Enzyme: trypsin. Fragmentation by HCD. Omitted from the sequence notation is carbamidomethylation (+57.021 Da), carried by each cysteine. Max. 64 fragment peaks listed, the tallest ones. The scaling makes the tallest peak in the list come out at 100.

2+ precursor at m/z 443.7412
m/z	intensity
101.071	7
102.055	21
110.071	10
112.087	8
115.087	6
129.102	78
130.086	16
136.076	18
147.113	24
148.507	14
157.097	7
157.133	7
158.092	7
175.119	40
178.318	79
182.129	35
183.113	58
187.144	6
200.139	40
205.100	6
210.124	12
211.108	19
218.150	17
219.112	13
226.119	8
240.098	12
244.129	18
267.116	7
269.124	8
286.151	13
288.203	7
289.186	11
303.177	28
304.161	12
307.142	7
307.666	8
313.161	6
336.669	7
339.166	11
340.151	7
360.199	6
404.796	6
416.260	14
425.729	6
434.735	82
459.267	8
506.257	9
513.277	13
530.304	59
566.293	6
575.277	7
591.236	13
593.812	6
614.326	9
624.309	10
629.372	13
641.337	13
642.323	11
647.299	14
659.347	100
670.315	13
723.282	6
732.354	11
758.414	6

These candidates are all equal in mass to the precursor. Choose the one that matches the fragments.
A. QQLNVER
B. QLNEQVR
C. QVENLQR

C. Ion types: b and y; matched: 3 for A, 2 for B and 6 for C.

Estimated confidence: high, 99%
Ion assignments:
175.12	y1
303.18	y2
416.26	y3
530.30	y4
659.35	y5
758.41	y6
158.09	y1-NH3
286.15	y2-NH3
513.28	y4-NH3
641.34	y5-H2O
642.32	y5-NH3
210.12	b2-H2O
211.11	b2-NH3
339.17	b3-H2O
340.15	b3-NH3
566.29	b5-H2O
101.07	a1
200.14	a2
434.74	p-H2O 2+
102.06	immonium E
112.09	immonium R-NH3